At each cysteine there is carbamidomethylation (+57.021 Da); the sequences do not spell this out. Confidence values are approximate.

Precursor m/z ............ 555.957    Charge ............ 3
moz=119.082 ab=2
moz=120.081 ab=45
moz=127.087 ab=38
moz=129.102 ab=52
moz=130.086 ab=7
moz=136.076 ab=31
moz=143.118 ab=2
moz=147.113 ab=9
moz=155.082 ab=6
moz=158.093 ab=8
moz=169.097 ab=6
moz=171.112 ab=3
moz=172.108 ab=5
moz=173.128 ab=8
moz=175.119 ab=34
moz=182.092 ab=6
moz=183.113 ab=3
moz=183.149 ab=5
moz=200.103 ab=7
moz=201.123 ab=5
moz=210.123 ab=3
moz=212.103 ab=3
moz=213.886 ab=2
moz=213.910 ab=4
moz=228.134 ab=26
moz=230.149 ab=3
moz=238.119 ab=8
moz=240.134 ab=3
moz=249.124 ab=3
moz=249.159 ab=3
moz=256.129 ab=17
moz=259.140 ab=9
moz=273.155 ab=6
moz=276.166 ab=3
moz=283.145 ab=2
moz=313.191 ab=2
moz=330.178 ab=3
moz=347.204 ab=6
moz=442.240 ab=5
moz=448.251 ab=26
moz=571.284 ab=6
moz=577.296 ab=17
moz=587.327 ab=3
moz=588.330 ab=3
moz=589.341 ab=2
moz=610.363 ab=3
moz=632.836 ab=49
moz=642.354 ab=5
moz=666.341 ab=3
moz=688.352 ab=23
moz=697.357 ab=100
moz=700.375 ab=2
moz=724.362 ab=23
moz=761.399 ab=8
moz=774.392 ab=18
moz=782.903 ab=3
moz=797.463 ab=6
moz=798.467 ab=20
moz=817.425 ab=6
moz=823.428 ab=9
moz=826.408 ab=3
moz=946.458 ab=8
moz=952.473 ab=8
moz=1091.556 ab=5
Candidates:
1. TK[Carbamyl]EGVREVFETATR 85%
Formula: C70H116N22O25
Explained intensity: 56%
Bond coverage: 11 of 13
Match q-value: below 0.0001
Measured neutral mass: 1664.849 Da
Peak assignments: 120.08 = F immonium; 158.09 = y1-NH3; 175.12 = y1; 256.13 = b2-NH3; 259.14 = y2-NH3; 273.16 = b2; 276.17 = y2; 330.18 = y3-NH3; 347.20 = y3; 442.24 = internal EGVR; 448.25 = y4; 577.30 = y5; 632.84 = y11(2+); 688.35 = y12-H2O(2+); 697.36 = y12(2+); 724.36 = y6; 774.39 = y13-NH3(2+); 782.90 = y13(2+); 823.43 = y7; 826.41 = b7-NH3; 952.47 = y8; 1091.56 = y9-NH3

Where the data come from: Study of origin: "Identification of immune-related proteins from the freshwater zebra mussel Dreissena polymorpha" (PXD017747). Sample from Dreissena polymorpha. Digestion protease: trypsin. Tandem mass spectra were obtained on Q Exactive HF.